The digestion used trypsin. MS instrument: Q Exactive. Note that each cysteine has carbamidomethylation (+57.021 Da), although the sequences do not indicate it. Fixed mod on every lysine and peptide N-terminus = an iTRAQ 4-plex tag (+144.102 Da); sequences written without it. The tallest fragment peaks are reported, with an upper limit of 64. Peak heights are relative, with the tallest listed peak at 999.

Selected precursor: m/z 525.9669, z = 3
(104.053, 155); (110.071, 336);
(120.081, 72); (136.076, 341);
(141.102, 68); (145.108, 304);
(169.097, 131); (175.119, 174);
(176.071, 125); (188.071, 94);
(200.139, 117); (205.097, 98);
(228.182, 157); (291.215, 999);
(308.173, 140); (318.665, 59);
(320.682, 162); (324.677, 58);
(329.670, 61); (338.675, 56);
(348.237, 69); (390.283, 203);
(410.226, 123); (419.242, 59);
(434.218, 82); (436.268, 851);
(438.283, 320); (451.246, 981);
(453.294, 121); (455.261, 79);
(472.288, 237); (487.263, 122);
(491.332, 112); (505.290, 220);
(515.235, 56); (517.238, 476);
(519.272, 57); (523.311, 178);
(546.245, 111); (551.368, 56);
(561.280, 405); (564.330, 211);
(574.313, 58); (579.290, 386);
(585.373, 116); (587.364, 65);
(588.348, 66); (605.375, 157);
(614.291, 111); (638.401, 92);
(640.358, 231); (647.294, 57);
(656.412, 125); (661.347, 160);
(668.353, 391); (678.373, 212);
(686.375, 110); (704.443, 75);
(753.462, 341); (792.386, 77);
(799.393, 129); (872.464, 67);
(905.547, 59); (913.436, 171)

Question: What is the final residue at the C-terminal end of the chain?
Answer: That is arginine (R).

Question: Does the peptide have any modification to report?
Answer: No reportable modification.

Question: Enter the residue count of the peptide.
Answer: It contains 12 residues.

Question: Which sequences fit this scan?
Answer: HQLYHPALPSLR (99%)

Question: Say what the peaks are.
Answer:
136.076 immonium Y
753.462 y7
110.071 immonium H
145.108 whole tag
472.288 y4
523.311 b3
175.119 y1
656.412 y6
410.226 b2
487.263 b7-H2O²⁺
585.373 y5
686.375 b4
638.401 y6-H2O
455.261 y4-NH3
419.242 HPAL internal

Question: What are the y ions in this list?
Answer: y1, y4, y5, y6 and y7.